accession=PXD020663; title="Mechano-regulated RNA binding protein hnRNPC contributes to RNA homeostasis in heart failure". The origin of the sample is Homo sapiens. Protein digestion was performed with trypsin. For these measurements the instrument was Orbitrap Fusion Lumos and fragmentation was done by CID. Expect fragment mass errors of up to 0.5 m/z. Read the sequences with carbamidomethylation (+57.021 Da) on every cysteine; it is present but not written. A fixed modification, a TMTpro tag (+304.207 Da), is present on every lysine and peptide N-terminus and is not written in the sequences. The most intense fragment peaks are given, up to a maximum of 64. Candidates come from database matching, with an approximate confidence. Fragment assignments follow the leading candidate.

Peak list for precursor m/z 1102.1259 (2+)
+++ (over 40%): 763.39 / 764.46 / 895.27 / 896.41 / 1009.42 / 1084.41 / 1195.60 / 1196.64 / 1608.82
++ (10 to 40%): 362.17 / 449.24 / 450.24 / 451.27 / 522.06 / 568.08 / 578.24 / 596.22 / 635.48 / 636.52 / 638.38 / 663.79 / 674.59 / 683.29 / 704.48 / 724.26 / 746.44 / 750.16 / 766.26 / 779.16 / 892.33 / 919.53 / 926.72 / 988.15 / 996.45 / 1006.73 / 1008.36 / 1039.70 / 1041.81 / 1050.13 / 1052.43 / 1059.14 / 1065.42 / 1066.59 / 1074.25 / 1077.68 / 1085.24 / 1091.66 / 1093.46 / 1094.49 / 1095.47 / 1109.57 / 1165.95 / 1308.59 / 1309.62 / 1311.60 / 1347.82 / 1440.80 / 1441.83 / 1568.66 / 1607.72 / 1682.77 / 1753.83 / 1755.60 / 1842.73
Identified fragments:
  451.27 y1
  522.06 y2
  635.48 y3
  763.39 y4
  1094.49 y7
  1195.60 y8
  1308.59 y9
  1607.72 y12
  362.17 b1
  449.24 b2
  596.22 b3
  764.46 b5
  895.27 b6
  1008.36 b7
  1109.57 b8
  1440.80 b11
  1568.66 b12
  578.24 b3-H2O
  568.08 a3
  746.44 b5-H2O or y4-NH3
  1095.47 y7 isotope
Leading candidate: GSFPAMITPAYQIAK 0.99
Modifications: only the fixed ones; Calculated monoisotopic mass: 2202.2368 Da; Intensity explained: 35%; Backbone bonds with an ion: 11 of 14; Protein match: Nebulin-related-anchoring protein (NRAP, Q86VF7); Residues: 239-253; Order taken from the database: P4-A5, P9-Y11